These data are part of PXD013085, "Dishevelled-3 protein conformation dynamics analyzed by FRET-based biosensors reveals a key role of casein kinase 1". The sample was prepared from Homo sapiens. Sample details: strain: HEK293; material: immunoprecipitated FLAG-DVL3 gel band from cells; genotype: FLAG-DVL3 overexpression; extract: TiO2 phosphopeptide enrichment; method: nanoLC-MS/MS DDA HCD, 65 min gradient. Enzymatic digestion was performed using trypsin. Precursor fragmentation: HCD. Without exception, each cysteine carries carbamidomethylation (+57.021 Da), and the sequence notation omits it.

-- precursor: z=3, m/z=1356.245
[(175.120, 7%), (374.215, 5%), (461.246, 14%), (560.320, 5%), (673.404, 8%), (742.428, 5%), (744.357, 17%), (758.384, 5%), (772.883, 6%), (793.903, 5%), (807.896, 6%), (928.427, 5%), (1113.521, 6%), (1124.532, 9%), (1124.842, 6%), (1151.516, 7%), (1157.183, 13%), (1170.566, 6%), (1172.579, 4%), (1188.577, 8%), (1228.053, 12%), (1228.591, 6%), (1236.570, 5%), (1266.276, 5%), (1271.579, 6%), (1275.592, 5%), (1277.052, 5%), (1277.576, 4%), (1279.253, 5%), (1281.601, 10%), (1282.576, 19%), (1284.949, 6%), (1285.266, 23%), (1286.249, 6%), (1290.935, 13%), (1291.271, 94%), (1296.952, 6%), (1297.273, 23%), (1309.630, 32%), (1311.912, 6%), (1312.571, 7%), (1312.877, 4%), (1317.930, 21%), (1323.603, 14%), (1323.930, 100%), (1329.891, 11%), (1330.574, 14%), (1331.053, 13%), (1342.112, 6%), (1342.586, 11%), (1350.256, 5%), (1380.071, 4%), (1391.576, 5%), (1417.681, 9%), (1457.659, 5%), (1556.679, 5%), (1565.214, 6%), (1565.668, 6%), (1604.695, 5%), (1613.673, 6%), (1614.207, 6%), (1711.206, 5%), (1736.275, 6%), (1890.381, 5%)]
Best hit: TGGIGDSRPPSFHPHAGGGS(+79.97)QENLDNDTETDS(+79.97)LVSAQR
Probability: 0.70
Lower-ranked matches: TGGIGDSRPPSFHPHAGGGS(+79.97)QENLDNDTET(+79.97)DSLVSAQR (prob. 0.10)
Ions assigned for the leading candidate: 175.12 y1; 374.22 y3; 461.25 y4; 560.32 y5; 673.40 y6; 742.43 y7-H3PO4; 744.36 b8; 807.90 b16^2; 1113.52 b23-H3PO4^2; 1172.58 b12; 1188.58 y11-H3PO4; 1309.63 b13; 1323.60 parent-H3PO4^3; 1330.57 y25-H3PO4^2; 1331.05 y24^2; 1342.11 b27-H3PO4^2; 1350.26 parent-H2O^3; 1417.68 y13-H3PO4; 1556.68 b30^2; 1565.21 b31-H3PO4^2; 1604.70 y29-H2O^2; 1613.67 y29^2; 1614.21 b31^2